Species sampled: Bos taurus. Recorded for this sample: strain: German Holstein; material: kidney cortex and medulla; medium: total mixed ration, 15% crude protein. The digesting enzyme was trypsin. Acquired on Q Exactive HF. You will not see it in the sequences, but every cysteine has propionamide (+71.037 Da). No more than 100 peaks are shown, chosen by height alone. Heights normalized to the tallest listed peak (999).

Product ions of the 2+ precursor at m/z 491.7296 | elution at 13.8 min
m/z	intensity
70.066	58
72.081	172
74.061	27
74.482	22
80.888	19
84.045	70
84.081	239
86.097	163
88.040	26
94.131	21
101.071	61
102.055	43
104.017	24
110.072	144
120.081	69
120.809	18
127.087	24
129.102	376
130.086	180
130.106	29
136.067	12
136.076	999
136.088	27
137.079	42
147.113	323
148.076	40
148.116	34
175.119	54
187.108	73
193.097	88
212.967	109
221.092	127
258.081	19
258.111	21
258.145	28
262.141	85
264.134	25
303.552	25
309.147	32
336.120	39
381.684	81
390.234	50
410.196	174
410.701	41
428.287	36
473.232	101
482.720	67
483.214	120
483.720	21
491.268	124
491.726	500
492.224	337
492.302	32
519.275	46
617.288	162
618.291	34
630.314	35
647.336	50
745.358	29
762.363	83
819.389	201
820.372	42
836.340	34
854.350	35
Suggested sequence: YGDQEKDK [firm]
Mods: none | Elemental formula: C41H63N11O17 | Calculated mass: 981.4403 Da | Precursor error: +4.4 ppm | Share of listed intensity explained: 72% | Backbone bonds with an ion: 7 of 7 | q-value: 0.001 | Protein match: Calreticulin (CALR, P52193) | Residues: 57-64 | Measured neutral mass: 981.445 Da | Peptide ends: one end was not made by the enzyme
Interpreted peaks:
| m/z | ion |
|---|---|
| 84.045 | E-H2O immonium |
| 84.081 | K-NH3 immonium |
| 88.040 | D immonium |
| 101.071 | Q immonium |
| 102.055 | E immonium |
| 129.102 | y1-H2O |
| 130.086 | y1-NH3 |
| 130.106 | y1-H2O 13C |
| 136.076 | Y immonium |
| 137.079 | Y immonium 13C |
| 147.113 | y1 |
| 148.116 | y1 13C |
| 193.097 | a2 |
| 221.092 | b2 |
| 258.145 | int(EK) |
| 262.141 | y2 |
| 336.120 | b3 |
| 381.684 | y6++ |
| 390.234 | y3 |
| 410.196 | y7++ |
| 410.701 | y7++ 13C |
| 482.720 | parent-H2O++ |
| 483.214 | parent-NH3++ |
| 483.720 | parent-NH3++ 13C |
| 491.726 | parent++ |
| 492.224 | parent++ 13C |
| 519.275 | y4 |
| 630.314 | y5-NH3 |
| 647.336 | y5 |
| 762.363 | y6 |
| 819.389 | y7 |
| 836.340 | b7 |